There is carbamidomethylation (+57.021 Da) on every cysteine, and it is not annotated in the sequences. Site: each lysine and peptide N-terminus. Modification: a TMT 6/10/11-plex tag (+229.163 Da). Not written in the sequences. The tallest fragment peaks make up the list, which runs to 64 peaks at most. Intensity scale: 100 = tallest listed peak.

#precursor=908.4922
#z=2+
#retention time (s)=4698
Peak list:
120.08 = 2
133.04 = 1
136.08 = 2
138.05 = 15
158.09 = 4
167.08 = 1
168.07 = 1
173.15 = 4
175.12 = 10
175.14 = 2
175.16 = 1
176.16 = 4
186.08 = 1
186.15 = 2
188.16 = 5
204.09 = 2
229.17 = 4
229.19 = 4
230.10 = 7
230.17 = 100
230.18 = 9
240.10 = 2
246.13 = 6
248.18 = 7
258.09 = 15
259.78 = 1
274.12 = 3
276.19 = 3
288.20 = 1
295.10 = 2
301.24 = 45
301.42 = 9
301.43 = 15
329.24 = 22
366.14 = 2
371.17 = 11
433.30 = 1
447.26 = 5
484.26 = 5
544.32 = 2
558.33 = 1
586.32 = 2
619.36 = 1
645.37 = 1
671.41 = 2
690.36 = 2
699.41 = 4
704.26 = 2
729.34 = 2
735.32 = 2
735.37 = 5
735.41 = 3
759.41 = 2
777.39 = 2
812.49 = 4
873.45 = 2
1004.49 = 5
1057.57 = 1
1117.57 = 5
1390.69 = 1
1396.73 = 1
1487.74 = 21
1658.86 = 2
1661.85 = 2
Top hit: VPCILMNNTQQLR (0.99)
Modified residues: only the fixed ones | Monoisotopic mass: 1814.9698 Da | Precursor mass error: +0.0 ppm | Explained intensity: 63% | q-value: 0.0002 | Neutral mass: 1814.970 Da | Residues whose order the peaks leave open: none
Interpreted peaks: Imm-C(cam) 133.04 | y1-NH3 158.09 | y1 175.12 | tag ion 230.17 | y2 288.20 | a1 301.24 | b1 329.24 | internal PCI 371.17 | internal PCIL 484.26 | y4 544.32 | a3 558.33 | b3 586.32 | y5 645.37 | a4 671.41 | b4 699.41 | internal PCILMN 729.34 | y12-H2O++ 735.37 | y6 759.41 | b5 812.49 | y7 873.45 | y8 1004.49 | b7 1057.57 | y9 1117.57 | y11 1390.69 | y12 1487.74

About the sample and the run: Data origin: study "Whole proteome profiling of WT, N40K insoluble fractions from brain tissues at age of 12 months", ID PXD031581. The material is from Mus musculus. The digestion used trypsin. The measurements used Q Exactive HF as the mass spectrometer and HCD for fragmentation.